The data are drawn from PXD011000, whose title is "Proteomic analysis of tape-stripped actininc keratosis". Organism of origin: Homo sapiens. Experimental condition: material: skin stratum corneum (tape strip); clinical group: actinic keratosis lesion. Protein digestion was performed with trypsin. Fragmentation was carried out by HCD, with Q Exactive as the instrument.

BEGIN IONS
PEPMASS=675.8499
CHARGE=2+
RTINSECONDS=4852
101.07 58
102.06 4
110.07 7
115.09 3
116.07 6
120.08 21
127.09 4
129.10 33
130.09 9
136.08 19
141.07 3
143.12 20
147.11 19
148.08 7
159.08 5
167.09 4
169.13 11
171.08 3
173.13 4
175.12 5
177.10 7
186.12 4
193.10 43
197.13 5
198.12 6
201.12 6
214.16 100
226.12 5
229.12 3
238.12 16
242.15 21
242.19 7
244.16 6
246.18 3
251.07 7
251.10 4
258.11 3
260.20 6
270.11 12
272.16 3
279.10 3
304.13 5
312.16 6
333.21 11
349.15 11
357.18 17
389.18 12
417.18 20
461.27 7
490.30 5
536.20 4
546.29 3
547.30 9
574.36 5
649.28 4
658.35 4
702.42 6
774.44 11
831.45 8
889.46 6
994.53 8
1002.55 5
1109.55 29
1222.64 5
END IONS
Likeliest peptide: [Carbamidomethyl]-ALDYEQLQSVK, strong
Modified residues: carbamidomethylation on the N-terminus; Formula: C59H95N15O21; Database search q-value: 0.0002; Source protein: Desmoglein-3 (DSG3, P32926); Location: 334-344; Observed mass: 1349.685 Da; Stretches of unproven order: none
Identified fragments: 214.16 is a2, 101.07 is a1, 129.10 is y1-H2O, 1109.55 is y9, 242.15 is b2, 147.11 is y1, 136.08 is imm Y, 357.18 is b3, 333.21 is y3, 130.09 is y1-NH3, 994.53 is y8, 831.45 is y7, 461.27 is y4, 201.12 is internal LD-CO, 702.42 is y6, 1222.64 is y10, 574.36 is y5, 102.06 is imm E, 649.28 is b5, 536.20 is internal DYEQ, 251.10 is internal DY-CO, 246.18 is y2, 229.12 is internal LD, 279.10 is internal DY, 258.11 is internal EQ